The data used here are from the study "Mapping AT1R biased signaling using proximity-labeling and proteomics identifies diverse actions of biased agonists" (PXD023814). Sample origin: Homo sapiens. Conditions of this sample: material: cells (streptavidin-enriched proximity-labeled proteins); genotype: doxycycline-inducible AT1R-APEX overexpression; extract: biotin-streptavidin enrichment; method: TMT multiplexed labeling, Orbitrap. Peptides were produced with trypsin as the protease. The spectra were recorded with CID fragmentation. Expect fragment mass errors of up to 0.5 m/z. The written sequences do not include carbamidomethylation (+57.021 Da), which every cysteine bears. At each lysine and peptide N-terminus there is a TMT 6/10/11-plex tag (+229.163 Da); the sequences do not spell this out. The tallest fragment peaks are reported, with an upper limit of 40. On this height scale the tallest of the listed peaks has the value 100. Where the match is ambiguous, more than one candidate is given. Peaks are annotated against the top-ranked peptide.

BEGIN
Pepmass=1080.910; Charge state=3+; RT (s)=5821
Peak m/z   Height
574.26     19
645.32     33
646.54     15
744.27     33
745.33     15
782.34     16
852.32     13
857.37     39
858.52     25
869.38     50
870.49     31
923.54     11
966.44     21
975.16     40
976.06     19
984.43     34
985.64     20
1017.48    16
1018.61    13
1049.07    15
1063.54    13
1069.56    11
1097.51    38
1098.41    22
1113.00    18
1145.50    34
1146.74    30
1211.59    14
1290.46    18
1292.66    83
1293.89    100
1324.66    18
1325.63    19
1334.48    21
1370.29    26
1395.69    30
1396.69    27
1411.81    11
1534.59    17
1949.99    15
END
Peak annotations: y5 at 574.26, y7 at 782.34, y8 at 869.38, y9 at 984.43, y10 at 1097.51, y12 at 1324.66, y13 at 1395.69, y18²⁺ at 975.16, y20²⁺ at 1113.00, b5 at 744.27, b6 at 857.37, b7 at 1017.48, b8 at 1145.50, b9 at 1292.66, b14²⁺ at 923.54, b22²⁺ at 1334.48, y8-NH3 at 852.32, b17-H2O²⁺ at 1063.54, y6 or b4 at 645.32, b22-NH3²⁺ or b22-H2O²⁺ at 1325.63, b5 M+1 at 745.33, b6 M+1 at 858.52, y8 M+1 at 870.49, b7 M+1 at 1018.61, y10 M+1 at 1098.41, y13 M+1 at 1396.69
Hits:
1) NITSVLCQFPSQQIANILDSHAATLNR (99%)
Chemical formula: C137[13C]4H231N40[15N]O44S
Calculated monoisotopic mass: 3239.6924 Da
Matched intensity: 68%
Bond coverage: 12 of 26
From protein: Acetyl-CoA carboxylase 1 (ACACA, Q13085)
Protein positions: 928-954
Protein's organism: Homo sapiens
Specificity: one end was not made by the enzyme